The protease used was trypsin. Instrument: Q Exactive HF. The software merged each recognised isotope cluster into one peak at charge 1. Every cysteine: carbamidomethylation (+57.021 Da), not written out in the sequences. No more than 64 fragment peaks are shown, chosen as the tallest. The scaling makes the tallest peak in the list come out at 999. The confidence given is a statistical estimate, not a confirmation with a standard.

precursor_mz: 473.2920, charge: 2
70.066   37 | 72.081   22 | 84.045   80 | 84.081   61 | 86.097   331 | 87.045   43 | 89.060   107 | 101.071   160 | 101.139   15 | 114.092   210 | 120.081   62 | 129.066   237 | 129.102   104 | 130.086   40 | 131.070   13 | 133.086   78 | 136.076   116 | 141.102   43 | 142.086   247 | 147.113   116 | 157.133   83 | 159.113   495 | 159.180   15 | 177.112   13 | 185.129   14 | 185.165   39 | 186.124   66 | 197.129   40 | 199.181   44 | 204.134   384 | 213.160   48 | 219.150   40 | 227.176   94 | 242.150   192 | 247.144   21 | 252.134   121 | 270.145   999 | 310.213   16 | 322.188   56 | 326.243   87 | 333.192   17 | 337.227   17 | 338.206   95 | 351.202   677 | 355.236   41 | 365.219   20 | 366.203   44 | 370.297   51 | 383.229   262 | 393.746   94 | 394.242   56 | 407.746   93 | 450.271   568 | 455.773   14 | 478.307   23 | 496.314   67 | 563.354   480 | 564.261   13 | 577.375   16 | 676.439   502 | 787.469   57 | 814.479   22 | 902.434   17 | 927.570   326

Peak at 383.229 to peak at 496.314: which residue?
The residue matching the gap of 113.085 is leucine or isoleucine (L/I), residue mass 113.084.

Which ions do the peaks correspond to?
147.11 y1 +K | 204.13 y2 +G | 351.20 y3 +F | 450.27 y4 +V | 563.35 y5 +I | 676.44 y6 +L | 142.09 b1 +[Formyl]-L | 270.15 b2 +Q | 383.23 b3 +L | 496.31 b4 +I | 129.10 y1-H2O | 130.09 y1-NH3 | 186.12 y2-H2O | 333.19 y3-H2O | 787.47 y7-NH3 | 394.24 y7-NH3^2+ | 252.13 b2-H2O | 365.22 b3-H2O | 366.20 b3-NH3 | 478.31 b4-H2O | 577.38 b5-H2O | 114.09 a1 | 242.15 a2 | 355.24 a3 | 185.17 IV-CO internal | 199.18 LI-CO internal | 213.16 IV internal | 219.15 VF-CO internal | 227.18 LI internal | 247.14 VF internal | 326.24 LIV internal | 72.08 imm. V | 84.05 imm. Q-NH3 | 84.08 imm. K-NH3 | 86.10 imm. L/I | 101.07 imm. Q | 120.08 imm. F

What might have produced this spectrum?
- [Formyl]-LQLIVFGK (85%)
- another sequence or form (15%)

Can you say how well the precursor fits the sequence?
Error -0.1 ppm vs. calculated m/z 473.2920.